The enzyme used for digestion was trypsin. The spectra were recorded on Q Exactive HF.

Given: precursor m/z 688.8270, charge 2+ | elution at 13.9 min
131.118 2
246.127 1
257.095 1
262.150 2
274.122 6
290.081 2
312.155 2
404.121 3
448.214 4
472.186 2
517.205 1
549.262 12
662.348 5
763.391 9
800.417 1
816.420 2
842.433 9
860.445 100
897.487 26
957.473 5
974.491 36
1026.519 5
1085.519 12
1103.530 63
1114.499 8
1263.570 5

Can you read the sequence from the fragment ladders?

Neutral precursor mass: 1375.639 Da, from m/z 688.8270 at charge 2+.

With water plus a proton (19.018) as the starting point, the y ladder from the C-terminus reads:
y2 262.150: +243.132 = a gap (could be D + K, or R + S, in either order)
y ion 448.214: +186.064 = a gap (could be W, or A + D, or E + G, in either order)
y ion 549.262: +101.048 = T
y ion 662.348: +113.086 = L/I
y ion 763.391: +101.043 = T
y ion 860.445: +97.054 = P
y ion 974.491: +114.046 = N
y ion 1103.530: +129.039 = E
y ion 1263.570: +160.040 = C(+57.02)
What remains between the final y ion and the whole peptide (MH+)? 113.08 = L/I

b-ion series, N-terminus onward, starting at 1.007 (a proton):
b2 274.122: +273.115 = a gap (could be C(+57.02) + L/I, or S + W, in either order)
b4 517.205: +243.083 = a gap (could be D + Q, or E + N, or G + W, in either order)

These singly charged ions give only part of the sequence: LC[Carbamidomethyl]ENPTLT<gap 186.064><gap 243.132>. L = Leu or Ile.

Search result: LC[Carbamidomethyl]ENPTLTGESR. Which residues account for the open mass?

Gap 186.064 -> GE (186.064)
Gap 243.132 -> SR (243.133)
Its calculated mass is 1375.640 Da, and the precursor gives 1375.639.

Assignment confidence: confident
Fragment annotation: 246.127 (a2), 262.150 (y2), 274.122 (b2), 290.081 (C[Carbamidomethyl]E internal), 404.121 (C[Carbamidomethyl]EN internal), 448.214 (y4), 517.205 (b4), 549.262 (y5), 662.348 (y6), 763.391 (y7), 842.433 (y8-H2O), 860.445 (y8), 974.491 (y9), 1085.519 (y10-H2O), 1103.530 (y10), 1263.570 (y11)